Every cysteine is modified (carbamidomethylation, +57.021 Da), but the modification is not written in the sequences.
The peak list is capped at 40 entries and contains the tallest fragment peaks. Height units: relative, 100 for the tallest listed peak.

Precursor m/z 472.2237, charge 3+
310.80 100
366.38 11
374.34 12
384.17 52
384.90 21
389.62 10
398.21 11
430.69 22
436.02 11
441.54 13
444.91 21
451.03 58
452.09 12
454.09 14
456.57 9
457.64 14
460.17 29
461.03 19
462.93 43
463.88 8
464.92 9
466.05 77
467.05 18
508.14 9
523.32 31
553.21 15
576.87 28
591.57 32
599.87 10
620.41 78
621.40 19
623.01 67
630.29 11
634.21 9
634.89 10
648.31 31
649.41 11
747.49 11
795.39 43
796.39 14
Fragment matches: 523.32 is y(4); 620.41 is y(5) +P; 310.80 is y(5)²⁺; 384.17 is y(6)²⁺ +F; 576.87 is y(9)²⁺ +HTF; 648.31 is b(5); 795.39 is b(6) +F; 398.21 is b(6)²⁺; 630.29 is b(5)-H2O; 621.40 is y(5) iso1; 649.41 is b(5) iso1; 796.39 is b(6) iso1
Rank 1: M(+15.99)DHTFFPGYRK (99%)
Modifications: oxidation on M1
Elemental formula: C65H91N17O17S
Theoretical neutral mass: 1413.6500 Da
Precursor mass error: -0.5 ppm
Cleavages seen: 4 of 10
Measured neutral mass: 1413.649 Da
Residues whose order the peaks leave open: M1-D2, H3-F5, G8-K11

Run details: The sample under study is from Equus caballus. The sample was digested using trypsin. For these measurements the instrument was Orbitrap Fusion. Fragment tolerance: 0.5 m/z.